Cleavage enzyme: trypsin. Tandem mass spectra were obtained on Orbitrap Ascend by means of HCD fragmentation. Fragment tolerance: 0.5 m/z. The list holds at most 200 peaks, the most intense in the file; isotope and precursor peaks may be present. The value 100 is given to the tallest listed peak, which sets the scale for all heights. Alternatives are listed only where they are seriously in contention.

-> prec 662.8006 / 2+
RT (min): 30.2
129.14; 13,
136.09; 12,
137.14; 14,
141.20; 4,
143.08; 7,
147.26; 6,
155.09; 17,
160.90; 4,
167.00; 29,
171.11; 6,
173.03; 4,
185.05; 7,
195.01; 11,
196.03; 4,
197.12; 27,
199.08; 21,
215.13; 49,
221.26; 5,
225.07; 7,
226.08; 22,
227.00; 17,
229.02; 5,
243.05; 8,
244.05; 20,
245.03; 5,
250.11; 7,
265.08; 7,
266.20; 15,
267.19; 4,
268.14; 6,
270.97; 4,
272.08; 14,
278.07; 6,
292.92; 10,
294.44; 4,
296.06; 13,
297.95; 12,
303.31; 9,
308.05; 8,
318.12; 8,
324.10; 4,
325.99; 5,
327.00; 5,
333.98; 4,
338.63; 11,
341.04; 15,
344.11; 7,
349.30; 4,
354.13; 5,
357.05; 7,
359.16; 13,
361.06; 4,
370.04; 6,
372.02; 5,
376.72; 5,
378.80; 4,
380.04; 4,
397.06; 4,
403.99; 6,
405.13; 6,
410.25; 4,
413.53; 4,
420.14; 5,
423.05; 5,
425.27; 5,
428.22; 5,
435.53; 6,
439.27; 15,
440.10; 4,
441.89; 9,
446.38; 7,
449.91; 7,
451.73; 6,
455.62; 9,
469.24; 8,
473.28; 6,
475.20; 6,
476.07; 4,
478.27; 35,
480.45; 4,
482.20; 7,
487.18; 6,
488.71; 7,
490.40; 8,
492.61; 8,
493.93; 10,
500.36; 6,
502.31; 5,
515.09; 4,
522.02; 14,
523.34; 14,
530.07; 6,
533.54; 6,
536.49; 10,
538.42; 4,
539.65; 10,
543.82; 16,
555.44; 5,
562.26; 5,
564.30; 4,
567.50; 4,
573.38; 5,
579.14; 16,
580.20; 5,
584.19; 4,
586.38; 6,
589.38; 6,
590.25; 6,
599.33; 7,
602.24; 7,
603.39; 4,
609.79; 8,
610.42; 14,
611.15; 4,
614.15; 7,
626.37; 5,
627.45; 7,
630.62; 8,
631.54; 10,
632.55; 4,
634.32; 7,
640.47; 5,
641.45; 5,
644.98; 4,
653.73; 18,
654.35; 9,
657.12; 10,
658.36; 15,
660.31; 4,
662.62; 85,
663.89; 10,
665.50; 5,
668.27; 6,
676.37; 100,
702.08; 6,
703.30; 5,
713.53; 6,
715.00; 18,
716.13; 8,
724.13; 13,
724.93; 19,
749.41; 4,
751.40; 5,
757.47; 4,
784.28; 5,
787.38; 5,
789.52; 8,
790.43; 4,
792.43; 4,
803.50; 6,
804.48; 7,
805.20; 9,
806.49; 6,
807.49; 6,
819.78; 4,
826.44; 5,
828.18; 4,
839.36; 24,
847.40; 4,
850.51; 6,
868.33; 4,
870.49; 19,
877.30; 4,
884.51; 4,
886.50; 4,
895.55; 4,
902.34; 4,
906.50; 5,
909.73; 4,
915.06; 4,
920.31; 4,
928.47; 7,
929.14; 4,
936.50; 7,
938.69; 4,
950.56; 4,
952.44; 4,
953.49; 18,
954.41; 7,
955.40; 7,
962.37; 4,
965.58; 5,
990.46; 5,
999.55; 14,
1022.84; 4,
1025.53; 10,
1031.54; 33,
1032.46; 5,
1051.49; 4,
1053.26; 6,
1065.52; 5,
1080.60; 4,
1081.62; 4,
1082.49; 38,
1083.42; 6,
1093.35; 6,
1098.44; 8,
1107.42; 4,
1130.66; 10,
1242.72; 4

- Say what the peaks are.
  {"676.37": "y5", "215.13": "a2", "1082.49": "y8", "478.27": "y3", "839.36": "y6", "953.49": "y7", "653.73": "prec-H2O 2+", "155.09": "y1", "579.14": "y4", "658.36": "y5-H2O", "137.14": "y1-H2O", "136.09": "immonium Y", "469.24": "b4-NH3", "318.12": "y2", "243.05": "b2", "954.41": "y7 M+1", "1083.42": "y8 M+1", "562.26": "y4-NH3", "580.20": "y4 M+1", "354.13": "b3-H2O", "847.40": "b7"}

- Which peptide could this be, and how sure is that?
  EIENYPTC(cam)YK(+8)
Assignment confidence: almost certain, 99%
Close rivals: none close

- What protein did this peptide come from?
  Gamma-soluble NSF attachment protein (NAPG, Q99747), residues 186 to 195.